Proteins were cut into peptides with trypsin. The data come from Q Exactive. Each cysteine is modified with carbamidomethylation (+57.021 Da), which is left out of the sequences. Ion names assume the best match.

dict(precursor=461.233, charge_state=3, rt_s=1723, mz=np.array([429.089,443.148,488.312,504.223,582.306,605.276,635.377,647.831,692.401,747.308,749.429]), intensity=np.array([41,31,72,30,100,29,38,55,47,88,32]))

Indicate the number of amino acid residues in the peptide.
Peptide length = 12 residues.

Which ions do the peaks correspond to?
* 488.312 = y4
* 635.377 = y5
* 692.401 = y6
* 749.429 = y7
* 582.306 = y10++
* 647.831 = y11++
* 504.223 = b4
* 747.308 = b7

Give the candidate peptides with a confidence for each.
SMREEGGFEVIK
Conf.: 0.99

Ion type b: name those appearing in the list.
b4 and b7.

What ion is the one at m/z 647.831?
m/z 647.831 = y11++; the last 11 residues (MREEGGFEVIK), charge 2+.